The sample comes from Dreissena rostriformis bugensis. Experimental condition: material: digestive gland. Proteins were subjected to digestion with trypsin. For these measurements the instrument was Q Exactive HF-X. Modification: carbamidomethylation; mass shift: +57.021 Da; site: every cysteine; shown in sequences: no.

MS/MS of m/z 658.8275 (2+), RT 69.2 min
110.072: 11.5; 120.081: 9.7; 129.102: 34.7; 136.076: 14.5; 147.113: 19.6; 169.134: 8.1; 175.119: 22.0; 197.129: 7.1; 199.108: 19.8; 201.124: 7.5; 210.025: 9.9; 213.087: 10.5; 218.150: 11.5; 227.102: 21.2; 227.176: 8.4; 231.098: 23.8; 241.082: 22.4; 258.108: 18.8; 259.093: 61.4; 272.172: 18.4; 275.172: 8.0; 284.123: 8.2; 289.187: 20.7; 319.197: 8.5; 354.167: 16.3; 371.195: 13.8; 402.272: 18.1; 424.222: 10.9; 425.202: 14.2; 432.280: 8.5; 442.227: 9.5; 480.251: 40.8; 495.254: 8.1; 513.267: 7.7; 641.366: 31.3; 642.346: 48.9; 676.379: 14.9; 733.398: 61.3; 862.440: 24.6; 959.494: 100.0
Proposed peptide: EEVPEGPYIQR (prob. 0.99)
Modified residues: none
Elemental formula: C58H89N15O20
Monoisotopic mass: 1315.6408 Da
Backbone bonds with an ion: 6 of 10
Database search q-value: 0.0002
Observed mass: 1315.640 Da
Residues the ladder does not order: P7-Q10
Fragment matches:
imm Y: 136.076
int. VP-CO: 169.134
y1: 175.119
int. VP: 197.129
int. PE-CO: 199.108
int. PE: 227.102
a2: 231.098
b2-H2O: 241.082
b2: 259.093
int. PEG: 284.123
y8^2+: 480.251
y5: 676.379
y6: 733.398
y7: 862.440
y8: 959.494